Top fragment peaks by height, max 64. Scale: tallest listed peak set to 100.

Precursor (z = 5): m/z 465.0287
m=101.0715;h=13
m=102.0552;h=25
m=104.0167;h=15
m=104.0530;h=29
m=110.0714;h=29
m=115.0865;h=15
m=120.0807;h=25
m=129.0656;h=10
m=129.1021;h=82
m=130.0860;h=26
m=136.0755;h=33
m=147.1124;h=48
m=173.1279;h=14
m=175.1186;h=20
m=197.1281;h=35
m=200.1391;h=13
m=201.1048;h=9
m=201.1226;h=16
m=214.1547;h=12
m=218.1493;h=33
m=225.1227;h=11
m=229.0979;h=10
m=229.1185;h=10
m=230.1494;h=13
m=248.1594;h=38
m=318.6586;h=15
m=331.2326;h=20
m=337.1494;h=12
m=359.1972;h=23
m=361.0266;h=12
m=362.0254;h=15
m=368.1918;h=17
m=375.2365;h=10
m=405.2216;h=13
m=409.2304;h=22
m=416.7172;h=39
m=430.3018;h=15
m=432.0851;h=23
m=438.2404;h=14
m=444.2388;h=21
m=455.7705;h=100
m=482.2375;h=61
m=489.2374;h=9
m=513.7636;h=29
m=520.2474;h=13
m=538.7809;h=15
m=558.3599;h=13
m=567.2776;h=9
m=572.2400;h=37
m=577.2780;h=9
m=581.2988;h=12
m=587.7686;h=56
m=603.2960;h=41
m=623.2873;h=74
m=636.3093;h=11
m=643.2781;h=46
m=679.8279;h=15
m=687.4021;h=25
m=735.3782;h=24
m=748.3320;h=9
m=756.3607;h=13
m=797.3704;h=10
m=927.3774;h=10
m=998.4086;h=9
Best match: SKDPAHVPMLAGNREDPEETK (fairly confident, 90%)
Modifications: none | Molecular formula: C97H157N29O35S | Monoisotopic mass: 2320.1118 Da | Error: -2.0 ppm | Intensity explained: 45% | Cleavages seen: 9 of 20 | Protein match: Protein SPATA31F1 (SPATA31F1, Q6ZU69) | Measured neutral mass: 2320.107 Da | Residues whose order the peaks leave open: S1-H6, G12-D16, P17-E19
Fragment annotation: 147.1124 is y1 +K, 248.1594 is y2 +T, 603.2960 is y5 +PEE, 587.7686 is y10++, 623.2873 is y11++ +A, 679.8279 is y12++ +L, 636.3093 is b6, 318.6586 is b6++, 735.3782 is b7 +V, 368.1918 is b7++, 416.7172 is b8++ +P, 482.2375 is b9++ +M, 538.7809 is b10++ +L, 129.1021 is y1-H2O, 130.0860 is y1-NH3, 230.1494 is y2-H2O, 405.2216 is internal PAHV, 102.0552 is immonium E, 104.0530 is immonium M, 110.0714 is immonium H

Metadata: Sample from Homo sapiens. Sample details: material: ejaculated spermatozoa. Proteins were digested with trypsin. Fragmentation | HCD.